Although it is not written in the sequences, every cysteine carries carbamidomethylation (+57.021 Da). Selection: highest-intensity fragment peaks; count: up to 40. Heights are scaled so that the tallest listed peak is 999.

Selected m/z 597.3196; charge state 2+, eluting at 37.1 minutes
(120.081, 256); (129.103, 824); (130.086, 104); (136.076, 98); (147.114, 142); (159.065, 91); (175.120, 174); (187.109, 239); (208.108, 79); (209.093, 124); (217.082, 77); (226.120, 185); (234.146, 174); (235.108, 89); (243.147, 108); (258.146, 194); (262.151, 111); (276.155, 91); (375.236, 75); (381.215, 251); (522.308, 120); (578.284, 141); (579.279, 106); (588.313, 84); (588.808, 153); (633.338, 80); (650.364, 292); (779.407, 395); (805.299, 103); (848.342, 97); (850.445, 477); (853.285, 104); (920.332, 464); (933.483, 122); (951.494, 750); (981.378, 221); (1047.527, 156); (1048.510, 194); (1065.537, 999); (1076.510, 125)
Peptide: KNTAEQFLSR
Confidence: secure
Calculated mass: 1192.6200 Da
Mass error: +3.9 ppm
Explained intensity: 55%
Bond coverage: 9 of 9
Protein: DNA polymerase alpha catalytic subunit (POLA1, P09884)
Residues whose order the peaks leave open: none
Marked peaks: 1065.54 is y9; 951.49 is y8; 850.45 is y7; 779.41 is y6; 650.36 is y5; 120.08 is imm(F); 1048.51 is y9-NH3; 226.12 is b2-NH3; 175.12 is y1; 1047.53 is y9-H2O; 588.81 is prec-NH3^2; 933.48 is y8-H2O; 522.31 is y4; 262.15 is y2; 243.15 is b2; 588.31 is prec-H2O^2; 633.34 is y5-NH3; 375.24 is y3

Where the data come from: The sample was obtained from Homo sapiens. Spectra were acquired by HCD fragmentation.